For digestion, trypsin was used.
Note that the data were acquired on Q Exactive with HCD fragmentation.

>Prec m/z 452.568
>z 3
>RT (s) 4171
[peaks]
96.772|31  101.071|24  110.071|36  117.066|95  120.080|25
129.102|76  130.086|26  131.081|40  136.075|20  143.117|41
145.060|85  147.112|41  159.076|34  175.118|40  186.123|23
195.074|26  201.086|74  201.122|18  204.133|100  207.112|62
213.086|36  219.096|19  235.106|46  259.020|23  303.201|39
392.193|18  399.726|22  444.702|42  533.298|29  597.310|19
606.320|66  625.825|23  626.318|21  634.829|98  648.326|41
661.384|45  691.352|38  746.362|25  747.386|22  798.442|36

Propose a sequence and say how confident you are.
SGGDQLHTGTVVGK, probability 99%

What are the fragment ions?
101.071: Imm-Q | 110.071: Imm-H | 117.066: a2 | 129.102: y1-H2O | 130.086: y1-NH3 | 131.081: TG-CO internal | 145.060: b2 | 147.112: y1 | 159.076: TG internal | 186.123: y2-H2O | 201.122: TV internal | 204.133: y2 | 303.201: y3 | 399.726: y8++ | 597.310: y12-H2O++ | 606.320: y12++ | 625.825: y13-H2O++ | 626.318: y13-NH3++ | 634.829: y13++ | 661.384: y7 | 798.442: y8

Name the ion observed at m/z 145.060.
The peak at m/z 145.060 belongs to b2, i.e. the first 2 residues (SG), charge 1+.

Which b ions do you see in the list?
b2.

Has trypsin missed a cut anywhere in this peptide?
None.